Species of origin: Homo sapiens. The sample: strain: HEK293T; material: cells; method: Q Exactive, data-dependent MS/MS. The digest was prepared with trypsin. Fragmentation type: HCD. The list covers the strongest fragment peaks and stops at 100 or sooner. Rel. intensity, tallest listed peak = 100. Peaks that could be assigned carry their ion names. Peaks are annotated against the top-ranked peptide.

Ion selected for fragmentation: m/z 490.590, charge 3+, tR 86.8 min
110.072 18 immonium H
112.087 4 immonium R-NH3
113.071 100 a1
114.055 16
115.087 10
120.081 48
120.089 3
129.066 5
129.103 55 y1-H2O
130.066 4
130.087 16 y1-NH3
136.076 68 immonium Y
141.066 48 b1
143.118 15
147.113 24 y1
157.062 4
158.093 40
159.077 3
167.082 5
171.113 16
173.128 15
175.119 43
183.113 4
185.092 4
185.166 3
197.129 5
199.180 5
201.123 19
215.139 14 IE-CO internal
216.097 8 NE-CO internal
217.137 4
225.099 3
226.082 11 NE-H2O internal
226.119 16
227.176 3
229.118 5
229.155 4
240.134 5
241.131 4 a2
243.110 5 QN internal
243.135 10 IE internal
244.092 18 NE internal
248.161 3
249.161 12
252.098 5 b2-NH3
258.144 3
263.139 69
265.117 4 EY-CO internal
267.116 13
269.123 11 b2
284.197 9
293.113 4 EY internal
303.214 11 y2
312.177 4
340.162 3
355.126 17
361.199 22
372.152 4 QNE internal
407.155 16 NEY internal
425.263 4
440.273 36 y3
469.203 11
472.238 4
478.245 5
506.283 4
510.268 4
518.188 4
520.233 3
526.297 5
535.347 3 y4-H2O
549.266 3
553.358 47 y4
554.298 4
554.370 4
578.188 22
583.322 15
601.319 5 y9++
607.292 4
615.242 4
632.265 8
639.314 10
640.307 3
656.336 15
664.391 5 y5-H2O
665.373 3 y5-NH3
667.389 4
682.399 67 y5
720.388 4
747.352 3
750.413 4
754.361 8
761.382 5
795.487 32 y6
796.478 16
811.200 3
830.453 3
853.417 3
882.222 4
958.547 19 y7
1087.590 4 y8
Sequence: [+43.0058]-PQNEYIELHRK
Confidence: confident, 99%
Elemental formula: C64H100N20O20
Source protein: Ribosome biogenesis protein NSA2 homolog (NSA2, O95478)
Neutral mass: 1468.748 Da
Residues whose order the peaks leave open: none